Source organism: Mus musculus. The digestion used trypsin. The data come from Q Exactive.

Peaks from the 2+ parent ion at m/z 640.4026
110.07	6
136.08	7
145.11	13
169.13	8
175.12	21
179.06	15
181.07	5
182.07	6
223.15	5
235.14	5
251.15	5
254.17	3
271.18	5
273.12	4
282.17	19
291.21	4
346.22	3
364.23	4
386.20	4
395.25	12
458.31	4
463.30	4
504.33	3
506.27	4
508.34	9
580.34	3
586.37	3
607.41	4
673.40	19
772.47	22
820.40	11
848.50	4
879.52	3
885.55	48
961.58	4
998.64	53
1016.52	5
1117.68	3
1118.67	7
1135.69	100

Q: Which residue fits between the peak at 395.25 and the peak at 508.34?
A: Taking the difference yields 113.09, in agreement with leucine or isoleucine (L/I), residue mass 113.08.

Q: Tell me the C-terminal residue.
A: R (arginine).

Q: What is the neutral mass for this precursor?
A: Neutral mass = 2 × (m/z − 1.00728) = 1278.791 Da.

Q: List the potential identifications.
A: [iTRAQ4plex]-HILVSQGLIR - near certain, 99%

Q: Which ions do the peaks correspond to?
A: 110.07 is imm(H), 145.11 is whole tag, 175.12 is y_1, 254.17 is a_1, 271.18 is y_2-NH3, 273.12 is int SQG, 282.17 is b_1, 386.20 is int SQGL, 395.25 is b_2, 458.31 is y_4, 508.34 is b_3, 586.37 is y_5, 607.41 is b_4, 673.40 is y_6, 772.47 is y_7, 879.52 is b_7, 885.55 is y_8, 998.64 is y_9

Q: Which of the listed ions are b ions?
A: b1, b2, b3, b4 and b7.

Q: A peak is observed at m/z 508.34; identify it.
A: The ion at m/z 508.34 is b_3, corresponding to the first 3 residues (HIL), charge 1+.

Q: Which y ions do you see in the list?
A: y1, y4, y5, y6, y7, y8 and y9.

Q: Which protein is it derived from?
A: E3 ubiquitin-protein ligase UBR4 (Ubr4, A2AN08), residues 3895 to 3904.